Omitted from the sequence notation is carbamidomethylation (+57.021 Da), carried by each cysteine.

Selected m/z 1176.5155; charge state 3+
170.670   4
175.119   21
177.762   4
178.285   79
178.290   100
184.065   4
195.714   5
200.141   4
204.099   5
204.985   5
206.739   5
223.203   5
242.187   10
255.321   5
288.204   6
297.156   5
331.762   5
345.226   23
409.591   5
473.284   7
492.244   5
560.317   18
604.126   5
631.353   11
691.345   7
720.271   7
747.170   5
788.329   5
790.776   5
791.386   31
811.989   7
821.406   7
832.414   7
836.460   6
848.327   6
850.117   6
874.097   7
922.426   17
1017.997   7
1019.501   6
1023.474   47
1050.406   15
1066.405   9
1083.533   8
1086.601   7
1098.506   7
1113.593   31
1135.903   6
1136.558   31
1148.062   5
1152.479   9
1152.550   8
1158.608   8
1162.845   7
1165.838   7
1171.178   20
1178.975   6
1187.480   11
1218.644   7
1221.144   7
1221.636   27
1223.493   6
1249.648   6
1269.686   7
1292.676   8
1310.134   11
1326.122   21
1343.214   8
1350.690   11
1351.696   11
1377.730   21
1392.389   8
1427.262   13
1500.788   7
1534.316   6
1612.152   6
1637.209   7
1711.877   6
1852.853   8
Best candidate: GSMEEWQAMGVMNYEM(+15.99)ESATLLTMCASQGLR
Estimated confidence: weak, 45%
Close rivals: GSMEEWQAMGVM(+15.99)NYEMESATLLTMCASQGLR (very weak, 35%); GSMEEWQAM(+15.99)GVMNYEMESATLLTMCASQGLR (very weak, 15%)
Localization is not certain.
Protein: Uridine phosphorylase (udp, P12758)
Interpreted peaks (first sequence):
175.119,y(1)
288.204,y(2)
345.226,y(3)
473.284,y(4)
560.317,y(5)
631.353,y(6)
720.271,b(6)
791.386,y(7)
848.327,b(7)
922.426,y(8)
1023.474,y(9)
1050.406,b(9)
1136.558,y(10)
1249.648,y(11)
1350.690,y(12)
1351.696,y(12) M+1

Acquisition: Sample organism: Escherichia coli. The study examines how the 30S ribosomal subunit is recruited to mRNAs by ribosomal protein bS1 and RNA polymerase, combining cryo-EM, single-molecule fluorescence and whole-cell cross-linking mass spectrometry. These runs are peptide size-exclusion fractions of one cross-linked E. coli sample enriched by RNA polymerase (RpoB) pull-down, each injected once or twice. Digestion was done with trypsin. Spectra from Orbitrap Fusion Lumos, fragmentation method HCD.